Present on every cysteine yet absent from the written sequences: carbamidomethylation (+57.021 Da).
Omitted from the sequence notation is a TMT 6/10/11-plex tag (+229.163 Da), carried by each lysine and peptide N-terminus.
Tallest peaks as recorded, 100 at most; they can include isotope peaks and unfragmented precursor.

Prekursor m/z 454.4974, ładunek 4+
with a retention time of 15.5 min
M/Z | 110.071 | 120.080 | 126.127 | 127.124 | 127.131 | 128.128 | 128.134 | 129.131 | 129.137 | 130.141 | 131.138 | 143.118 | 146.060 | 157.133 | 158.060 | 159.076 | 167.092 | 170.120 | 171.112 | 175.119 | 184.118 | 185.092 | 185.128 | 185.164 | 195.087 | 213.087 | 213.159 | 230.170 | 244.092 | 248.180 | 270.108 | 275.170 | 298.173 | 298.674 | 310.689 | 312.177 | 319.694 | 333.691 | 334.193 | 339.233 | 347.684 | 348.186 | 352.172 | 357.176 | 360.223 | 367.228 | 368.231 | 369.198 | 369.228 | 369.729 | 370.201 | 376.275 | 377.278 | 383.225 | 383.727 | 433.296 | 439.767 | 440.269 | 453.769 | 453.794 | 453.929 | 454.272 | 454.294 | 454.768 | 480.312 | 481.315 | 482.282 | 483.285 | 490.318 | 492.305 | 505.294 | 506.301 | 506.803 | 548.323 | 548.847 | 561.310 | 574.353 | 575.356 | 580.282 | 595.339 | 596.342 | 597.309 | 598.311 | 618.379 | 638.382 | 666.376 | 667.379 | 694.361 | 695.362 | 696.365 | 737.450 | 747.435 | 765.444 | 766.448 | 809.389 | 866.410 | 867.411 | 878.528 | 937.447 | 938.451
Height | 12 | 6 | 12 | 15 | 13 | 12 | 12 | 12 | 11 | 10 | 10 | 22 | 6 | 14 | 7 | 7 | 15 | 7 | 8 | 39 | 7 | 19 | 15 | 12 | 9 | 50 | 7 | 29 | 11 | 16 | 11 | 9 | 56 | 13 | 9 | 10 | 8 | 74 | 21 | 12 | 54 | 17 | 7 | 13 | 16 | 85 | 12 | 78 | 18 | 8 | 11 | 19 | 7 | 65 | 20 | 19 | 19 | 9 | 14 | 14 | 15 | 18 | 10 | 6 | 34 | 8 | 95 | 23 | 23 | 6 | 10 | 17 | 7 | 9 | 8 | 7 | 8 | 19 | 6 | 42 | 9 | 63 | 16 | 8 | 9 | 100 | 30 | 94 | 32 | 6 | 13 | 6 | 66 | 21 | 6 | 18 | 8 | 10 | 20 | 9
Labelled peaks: 175.119 -> y1, 312.177 -> y2, 369.198 -> y3, 482.282 -> y4, 597.309 -> y5, 694.361 -> y6, 347.684 -> y6(2+), 809.389 -> y7, 866.410 -> y8, 937.447 -> y9, 367.228 -> b1, 184.118 -> b1(2+), 480.312 -> b2, 595.339 -> b3, 298.173 -> b3(2+), 666.376 -> b4, 333.691 -> b4(2+), 765.444 -> b5, 383.225 -> b5(2+), 878.528 -> b6, 439.767 -> b6(2+), 561.310 -> b9(2+), 352.172 -> y3-17, 580.282 -> y5-17, 747.435 -> b5-18, 339.233 -> a1, 638.382 -> a4, 737.450 -> a5, 143.118 -> internal AV-28, 157.133 -> internal LA-28, 167.092 -> internal GH-28, 171.112 -> internal AV, 185.092 -> internal DP-28, 185.128 -> internal LA, 185.164 -> internal VL-28, 195.087 -> internal GH, 213.087 -> internal DP, 213.159 -> internal VL, 244.092 -> internal AGD, 270.108 -> internal GDP, 357.176 -> internal LAGD, 110.071 -> H immonium, 230.170 -> cleaved tag, 126.127 -> reporter, 127.124 -> reporter, 127.131 -> reporter, 128.128 -> reporter, 128.134 -> reporter, 129.131 -> reporter, 129.137 -> reporter, 130.141 -> reporter, 131.138 -> reporter, 298.674 -> b3(2+) isotope, 334.193 -> b4(2+) isotope, 348.186 -> y6(2+) isotope, 368.231 -> b1 isotope, 370.201 -> y3 isotope, 383.727 -> b5(2+) isotope, 440.269 -> b6(2+) isotope, 481.315 -> b2 isotope, 483.285 -> y4 isotope, 596.342 -> b3 isotope, 598.311 -> y5 isotope, 667.379 -> b4 isotope, 695.362 -> y6 isotope, 696.365 -> y6 2nd isotope, 766.448 -> b5 isotope, 867.411 -> y8 isotope, 938.451 -> y9 isotope
Putative peptide: HIN(+0.98)AVLAGDPDIGHR (firm, 99%)
Chemical formula: C76[13C]4H128N23[15N]O24
Calculated mass: 1813.9638 Da
Mass error: -1.8 ppm
Share of listed intensity explained: 83%
Backbone bonds with an ion: 14 of 14
From protein: Fimbrin (CTHT_0045270, G0S9B9)

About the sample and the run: The sample material stems from Thermochaetoides thermophila. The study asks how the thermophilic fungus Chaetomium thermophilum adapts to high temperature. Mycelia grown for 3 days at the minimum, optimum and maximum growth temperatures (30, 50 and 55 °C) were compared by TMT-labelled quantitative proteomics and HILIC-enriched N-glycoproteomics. The sample: strain: CGMCC 3.17990; material: mycelium; medium: CCM medium; time: 3 days growth; temperature: 30, 50 and 55 °C mixed in one TMT set; fraction: 8. Protease used: trypsin. Acquisition: HCD on Q Exactive Plus.